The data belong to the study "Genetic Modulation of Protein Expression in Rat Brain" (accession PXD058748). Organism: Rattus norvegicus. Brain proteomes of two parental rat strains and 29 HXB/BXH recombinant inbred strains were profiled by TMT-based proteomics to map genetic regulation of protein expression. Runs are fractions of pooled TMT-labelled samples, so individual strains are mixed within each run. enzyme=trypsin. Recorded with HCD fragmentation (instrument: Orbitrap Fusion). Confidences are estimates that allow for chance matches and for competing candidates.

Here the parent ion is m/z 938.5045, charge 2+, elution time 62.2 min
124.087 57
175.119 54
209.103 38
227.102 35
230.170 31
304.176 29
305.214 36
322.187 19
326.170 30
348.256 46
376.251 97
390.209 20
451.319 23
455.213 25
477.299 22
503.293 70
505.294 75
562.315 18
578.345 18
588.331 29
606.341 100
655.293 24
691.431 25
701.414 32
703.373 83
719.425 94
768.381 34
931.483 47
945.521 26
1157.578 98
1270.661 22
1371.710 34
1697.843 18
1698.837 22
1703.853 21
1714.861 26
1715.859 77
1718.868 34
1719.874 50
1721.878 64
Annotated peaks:
y1 +R: 175.119
y3 +SQ: 390.209
y4 +L: 503.293
y6 +AE: 703.373
y8 +VE: 931.483
y10 +PE: 1157.578
y11 +L: 1270.661
y12 +T: 1371.710
b1 +[TMTpro]-A: 376.251
b2 +E: 505.294
b3 +T: 606.341
b4 +L: 719.425
b6 +PE: 945.521
b3-H2O: 588.331
b4-H2O: 701.414
a1: 348.256
a2: 477.299
a3: 578.345
a4: 691.431
internal PE: 227.102
internal PEV: 326.170
internal PEVE: 455.213
internal PEVEAE: 655.293
whole tag: 305.214
Candidate: [TMTpro]-AETLPEVEAELSQR
Certainty: almost certain
Molecular formula: C74[13C]7H135N19[15N]2O29
Calculated mass: 1874.9910 Da
Precursor error: +1.8 ppm
Bonds covered: 9 of 13
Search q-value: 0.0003
Protein match: Liprin-alpha-4 (Ppfia4, Q91Z80)
Organism: Rattus norvegicus